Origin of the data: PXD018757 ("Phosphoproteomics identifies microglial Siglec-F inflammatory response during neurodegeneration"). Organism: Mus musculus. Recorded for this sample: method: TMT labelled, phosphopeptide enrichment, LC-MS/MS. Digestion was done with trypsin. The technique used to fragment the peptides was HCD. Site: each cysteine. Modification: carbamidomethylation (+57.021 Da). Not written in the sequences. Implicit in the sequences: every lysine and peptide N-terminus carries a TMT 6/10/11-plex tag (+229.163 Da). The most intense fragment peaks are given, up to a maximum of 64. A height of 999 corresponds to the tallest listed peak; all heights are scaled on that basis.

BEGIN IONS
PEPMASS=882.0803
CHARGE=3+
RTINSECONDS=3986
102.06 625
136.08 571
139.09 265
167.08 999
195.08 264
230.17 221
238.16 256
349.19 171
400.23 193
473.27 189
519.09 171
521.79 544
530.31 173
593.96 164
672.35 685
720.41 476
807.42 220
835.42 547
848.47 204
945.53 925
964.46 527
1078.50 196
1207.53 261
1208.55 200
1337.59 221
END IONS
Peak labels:
720.41 → y4
848.47 → y5 +Q
945.53 → y6 +P
473.27 → y6^2
521.79 → y7^2 +P
672.35 → b4
835.42 → b5 +Y
964.46 → b6 +E
1078.50 → b8 +GG
1207.53 → b9 +E
530.31 → a3
807.42 → a5
102.06 → immonium E
136.08 → immonium Y
230.17 → intact tag
Peptide candidates:
  AQENYEGGEEVS(ph)PPQTKDQ 0.99
Chemical formula: C103[13C]8H173N26[15N]2O44P
Calculated mass: 2643.2107 Da
Precursor error: +3.2 ppm
Bonds covered: 9 of 18
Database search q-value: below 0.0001
Source protein: Ubiquitin specific peptidase 9, X chromosome (Usp9x, G3UZS3)
Taxon: Mus musculus
Measured neutral mass: 2643.219 Da
Residues the ladder does not order: A1-N4, E10-S12, T16-Q19